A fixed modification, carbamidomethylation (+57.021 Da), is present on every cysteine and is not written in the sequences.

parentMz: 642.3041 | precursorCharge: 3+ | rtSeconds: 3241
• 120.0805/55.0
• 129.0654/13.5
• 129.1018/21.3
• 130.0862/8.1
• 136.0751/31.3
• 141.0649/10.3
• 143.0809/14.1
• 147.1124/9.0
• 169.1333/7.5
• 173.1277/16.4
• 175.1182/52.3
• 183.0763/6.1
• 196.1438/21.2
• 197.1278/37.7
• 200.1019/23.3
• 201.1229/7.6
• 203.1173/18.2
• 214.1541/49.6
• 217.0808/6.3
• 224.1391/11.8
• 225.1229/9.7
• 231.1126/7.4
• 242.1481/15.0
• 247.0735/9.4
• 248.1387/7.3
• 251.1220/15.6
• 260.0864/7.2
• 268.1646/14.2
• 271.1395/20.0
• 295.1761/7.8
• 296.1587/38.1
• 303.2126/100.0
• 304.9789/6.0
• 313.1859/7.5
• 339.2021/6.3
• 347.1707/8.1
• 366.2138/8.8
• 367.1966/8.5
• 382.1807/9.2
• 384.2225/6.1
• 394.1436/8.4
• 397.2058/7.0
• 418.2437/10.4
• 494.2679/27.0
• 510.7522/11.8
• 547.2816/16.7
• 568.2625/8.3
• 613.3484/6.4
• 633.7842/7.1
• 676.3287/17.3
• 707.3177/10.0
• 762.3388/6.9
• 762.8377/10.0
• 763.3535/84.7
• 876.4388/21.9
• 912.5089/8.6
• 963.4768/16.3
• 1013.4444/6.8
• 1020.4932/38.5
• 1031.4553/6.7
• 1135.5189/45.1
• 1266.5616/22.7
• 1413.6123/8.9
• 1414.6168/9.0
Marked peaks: imm F (120.0805) | int. AA (143.0809) | int. SL-CO (173.1277) | y1 (175.1182) | int. AQ (200.1019) | int. SL (201.1229) | a2 (214.1541) | int. SE (217.0808) | b2-H2O (224.1391) | b2-NH3 (225.1229) | b2 (242.1481) | int. MN(deam) (247.0735) | int. N(deam)GS (260.0864) | int. AAQ (271.1395) | b3-H2O (295.1761) | b3-NH3 (296.1587) | y2 (303.2126) | b3 (313.1859) | int. AQF (347.1707) | b4-H2O (366.2138) | b4-NH3 (367.1966) | y6++ (382.1807) | b4 (384.2225) | int. FMN(deam) (394.1436) | y3 (418.2437) | b5-H2O (494.2679) | y9++ (510.7522) | y4 (547.2816) | y10++ (568.2625) | y11++ (633.7842) | y5 (676.3287) | y12++ (707.3177) | y13-H2O++ (762.3388) | y13-NH3++ (762.8377) | y6 (763.3535) | y7 (876.4388) | y8 (963.4768) | y9 (1020.4932) | b10-H2O (1031.4553) | y10 (1135.5189) | y11 (1266.5616)
Candidate peptides:
* QLAAQFMN(deam)GSLSEEDKR	99%
PTMs: deamidation on N8 | Chemical formula: C80H129N23O30S | Calculated monoisotopic mass: 1923.8996 Da | Mass error: -4.8 ppm | Intensity explained: 75% | Bonds covered: 15 of 16 | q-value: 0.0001 | Source protein: BH3-interacting domain death agonist (Bid, P70444) | Position in protein: 108-124 | Taxon: Mus musculus | Measured neutral mass: 1923.890 Da | Order taken from the database: Q1-L2

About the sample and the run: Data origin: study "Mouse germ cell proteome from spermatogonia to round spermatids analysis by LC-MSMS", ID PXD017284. The origin of the sample is Mus musculus. Enzymatic digestion was performed using trypsin. The instrument was Q Exactive HF, and the fragmentation method was HCD.